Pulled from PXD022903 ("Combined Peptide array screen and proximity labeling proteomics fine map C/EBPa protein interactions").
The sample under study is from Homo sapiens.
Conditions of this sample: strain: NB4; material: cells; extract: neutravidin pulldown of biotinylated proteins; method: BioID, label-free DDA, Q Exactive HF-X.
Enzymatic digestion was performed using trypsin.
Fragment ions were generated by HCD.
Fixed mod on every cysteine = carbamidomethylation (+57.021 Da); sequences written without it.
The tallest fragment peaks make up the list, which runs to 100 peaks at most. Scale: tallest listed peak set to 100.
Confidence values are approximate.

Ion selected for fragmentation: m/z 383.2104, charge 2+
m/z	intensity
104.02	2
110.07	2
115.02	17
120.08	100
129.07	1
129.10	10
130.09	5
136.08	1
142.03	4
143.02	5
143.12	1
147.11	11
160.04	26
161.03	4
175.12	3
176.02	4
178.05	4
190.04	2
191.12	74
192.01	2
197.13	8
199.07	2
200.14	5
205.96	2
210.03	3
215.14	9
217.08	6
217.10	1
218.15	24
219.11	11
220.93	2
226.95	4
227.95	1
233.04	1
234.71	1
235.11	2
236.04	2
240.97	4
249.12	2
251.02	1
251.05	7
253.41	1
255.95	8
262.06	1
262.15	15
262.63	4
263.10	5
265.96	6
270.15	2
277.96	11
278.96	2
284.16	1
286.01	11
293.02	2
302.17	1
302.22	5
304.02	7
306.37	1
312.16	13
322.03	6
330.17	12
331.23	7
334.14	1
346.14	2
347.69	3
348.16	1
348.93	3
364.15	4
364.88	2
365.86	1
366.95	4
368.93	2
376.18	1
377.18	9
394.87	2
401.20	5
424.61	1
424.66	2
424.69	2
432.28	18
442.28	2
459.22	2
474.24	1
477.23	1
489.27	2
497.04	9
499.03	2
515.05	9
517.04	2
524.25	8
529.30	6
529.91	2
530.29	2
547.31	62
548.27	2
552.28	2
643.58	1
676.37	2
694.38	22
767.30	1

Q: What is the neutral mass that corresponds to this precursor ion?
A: 764.406 Da, where the mass equals 2 times (m/z − 1.00728).

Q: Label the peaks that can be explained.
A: 147.11 y(1); 218.15 y(2); 331.23 y(3); 432.28 y(4); 547.31 y(5); 694.38 y(6); 347.69 y(6)^2; 219.11 b(2); 334.14 b(3); 548.27 b(5); 129.10 y(1)-H2O; 130.09 y(1)-NH3; 200.14 y(2)-H2O; 529.30 y(5)-H2O; 676.37 y(6)-H2O; 191.12 a(2); 197.13 TL-H2O internal; 199.07 DT-H2O internal; 215.14 TL internal; 217.08 DT internal; 235.11 FD-CO internal; 263.10 FD internal; 312.16 DTL-H2O internal; 330.17 DTL internal; 346.14 FDT-H2O internal; 364.15 FDT internal; 401.20 DTLA internal; 477.23 FDTL internal; 120.08 Imm-F

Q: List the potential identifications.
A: AFDTLAK
Confidence: near certain, 99%

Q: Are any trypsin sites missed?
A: None.